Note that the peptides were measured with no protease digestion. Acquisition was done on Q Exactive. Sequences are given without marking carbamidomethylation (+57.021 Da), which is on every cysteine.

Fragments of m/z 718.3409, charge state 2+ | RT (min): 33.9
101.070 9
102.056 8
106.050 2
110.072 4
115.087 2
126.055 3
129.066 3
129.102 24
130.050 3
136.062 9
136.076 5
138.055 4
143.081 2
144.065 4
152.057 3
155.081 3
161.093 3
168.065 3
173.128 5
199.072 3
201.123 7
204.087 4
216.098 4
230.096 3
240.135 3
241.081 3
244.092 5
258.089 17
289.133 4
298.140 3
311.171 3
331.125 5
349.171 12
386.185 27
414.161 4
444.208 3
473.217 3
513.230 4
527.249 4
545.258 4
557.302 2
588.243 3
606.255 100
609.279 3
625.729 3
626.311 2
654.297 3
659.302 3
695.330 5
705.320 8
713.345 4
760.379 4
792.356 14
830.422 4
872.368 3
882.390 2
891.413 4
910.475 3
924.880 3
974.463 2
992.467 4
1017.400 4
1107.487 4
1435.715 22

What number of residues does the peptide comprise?
The peptide has 13 residues.

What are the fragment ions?
y3 +KSD = 349.17, y5 +PC = 606.26, y6 +V = 705.32, y7 +S = 792.36, y8 +V = 891.41, y9 +T = 992.47, y10 +D = 1107.49, b2 +LS = 201.12, b4 +QD = 444.21, b5 +T = 545.26, b8 +VSV = 830.42, y5-H2O = 588.24, y9-H2O = 974.46, y11-H2O 2+ = 609.28, b3-H2O = 311.17, b5-H2O = 527.25, b6-H2O = 626.31, b7-H2O = 713.35, a2 = 173.13, internal-SQ = 216.10, internal-PC-CO = 230.10, internal-QD = 244.09, internal-PC = 258.09, internal-CK = 289.13, internal-SQD = 331.13, internal-PCK = 386.19, internal-PCKS = 473.22, Imm-Q = 101.07

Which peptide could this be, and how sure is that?
LSQDTVSVPCKSD - 0.99

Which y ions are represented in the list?
y3, y5, y6, y7, y8, y9 and y10.

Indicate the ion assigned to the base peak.
You are looking at y5 at m/z 606.255, which corresponds to the last 5 residues (PCKSD), charge 1+.